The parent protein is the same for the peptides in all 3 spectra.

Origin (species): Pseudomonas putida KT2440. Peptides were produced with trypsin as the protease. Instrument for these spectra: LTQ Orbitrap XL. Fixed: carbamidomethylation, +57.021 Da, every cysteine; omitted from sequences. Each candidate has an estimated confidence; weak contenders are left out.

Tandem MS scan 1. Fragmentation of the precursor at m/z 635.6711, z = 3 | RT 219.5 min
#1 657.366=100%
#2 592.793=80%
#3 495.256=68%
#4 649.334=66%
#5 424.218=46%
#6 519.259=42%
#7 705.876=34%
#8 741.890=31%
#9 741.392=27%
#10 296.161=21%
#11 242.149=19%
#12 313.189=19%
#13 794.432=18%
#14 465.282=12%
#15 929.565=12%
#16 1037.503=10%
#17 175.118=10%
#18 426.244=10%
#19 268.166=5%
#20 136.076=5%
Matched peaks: 175.118 [y1]; 657.366 [y7]; 794.432 [y8]; 1037.503 [y11]; 519.259 [y11++]; 592.793 [y12++]; 649.334 [y13++]; 705.876 [y14++]; 741.392 [y15++]; 296.161 [b3]; 424.218 [b4]; 495.256 [b5]; 268.166 [a3]; 242.149 [int(IQ)]; 313.189 [int(AIQ)]; 741.890 [y15++ iso1]
Suggested sequence: [Gln->pyro-Glu]-QAIQALLFGADHPAVTGGR - 99%

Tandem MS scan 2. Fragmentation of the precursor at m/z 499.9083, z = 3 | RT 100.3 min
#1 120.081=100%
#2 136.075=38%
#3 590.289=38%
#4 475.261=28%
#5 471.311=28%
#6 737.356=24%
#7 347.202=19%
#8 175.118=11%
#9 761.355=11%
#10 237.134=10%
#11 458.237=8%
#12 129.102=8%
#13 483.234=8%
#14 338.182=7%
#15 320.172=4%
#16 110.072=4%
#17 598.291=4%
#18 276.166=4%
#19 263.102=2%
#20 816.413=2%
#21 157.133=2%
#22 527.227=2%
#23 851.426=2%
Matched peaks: 175.118 [y1]; 276.166 [y2]; 347.202 [y3]; 475.261 [y4]; 590.289 [y5]; 737.356 [y6]; 237.134 [b2]; 338.182 [b3]; 598.291 [b5]; 761.355 [b6]; 458.237 [y4-NH3]; 320.172 [b3-H2O]; 483.234 [b4-H2O]; 263.102 [int(FD)]; 110.072 [immonium H]; 120.081 [immonium F]; 136.075 [immonium Y]
Suggested sequence: VHTYPYFDQATR - 99%

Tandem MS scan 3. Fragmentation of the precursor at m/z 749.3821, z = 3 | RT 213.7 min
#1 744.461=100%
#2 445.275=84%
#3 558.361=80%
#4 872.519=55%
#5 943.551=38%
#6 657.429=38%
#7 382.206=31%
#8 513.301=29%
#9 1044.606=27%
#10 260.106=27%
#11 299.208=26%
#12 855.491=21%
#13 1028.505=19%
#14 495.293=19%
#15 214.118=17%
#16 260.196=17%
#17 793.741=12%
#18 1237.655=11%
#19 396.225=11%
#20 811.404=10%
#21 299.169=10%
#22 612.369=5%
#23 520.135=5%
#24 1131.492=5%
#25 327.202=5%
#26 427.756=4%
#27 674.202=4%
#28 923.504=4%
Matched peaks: 260.196 [y2]; 445.275 [y4]; 558.361 [y5]; 657.429 [y6]; 744.461 [y7]; 872.519 [y8]; 943.551 [y9]; 1044.606 [y10]; 214.118 [b3]; 327.202 [b4]; 513.301 [b6]; 612.369 [b7]; 1131.492 [b11]; 855.491 [y8-NH3]; 427.756 [y8-H2O++]; 396.225 [b5-H2O]; 495.293 [b6-H2O]; 299.208 [a4]; 260.106 [int(VC)]; 299.169 [int(LGQ)]; 520.135 [int(CDDE)]
Suggested sequence: VGGLSVVCDDEATAQSVLGQLK - 99%

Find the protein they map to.
Aminotransferase (amaC, Q88GX7).

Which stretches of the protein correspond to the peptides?
QAIQALLFGADHPAVTGGR (77-95), VHTYPYFDQATR (145-156), VGGLSVVCDDEATAQSVLGQLK (256-277).

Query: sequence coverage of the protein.
53 of 398 residues; coverage 13%.